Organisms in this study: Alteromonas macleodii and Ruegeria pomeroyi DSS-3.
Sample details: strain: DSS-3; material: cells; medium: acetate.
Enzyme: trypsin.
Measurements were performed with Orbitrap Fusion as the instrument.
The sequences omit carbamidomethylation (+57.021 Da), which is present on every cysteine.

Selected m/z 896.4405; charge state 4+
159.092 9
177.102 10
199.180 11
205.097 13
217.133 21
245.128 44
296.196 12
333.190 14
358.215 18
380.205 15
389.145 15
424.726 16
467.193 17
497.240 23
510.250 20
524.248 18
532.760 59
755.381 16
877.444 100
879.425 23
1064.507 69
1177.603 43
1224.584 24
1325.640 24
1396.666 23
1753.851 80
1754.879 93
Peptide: LLSGHQNENALFGFDSVPFLATSFDDADKLWK
Reliability: 90%
Intensity explained: 79% | Bond coverage: 10 of 31 | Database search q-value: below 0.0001 | Source protein: Bacterial extracellular solute-binding protein, family 7 (SPO3665, Q5LM98) | Residues: 88-119 | Precursor neutral mass: 3581.733 Da | Residues whose order the peaks leave open: L1-E8, F12-V17, P18-F19, S23-L30, W31-K32
Fragment assignments: 333.190 y2 | 1224.584 y10 | 1325.640 y11 | 1396.666 y12 | 755.381 y13²⁺ | 1753.851 y15 | 877.444 y15²⁺ | 879.425 b8 | 497.240 b9²⁺ | 1064.507 b10 | 532.760 b10²⁺ | 1177.603 b11 | 296.196 b3-H2O | 524.248 b10-NH3²⁺ | 199.180 a2 | 177.102 internal FG-CO | 205.097 internal FG | 217.133 internal PF-CO | 245.128 internal PF | 467.193 internal FGFD | 159.092 imm(W)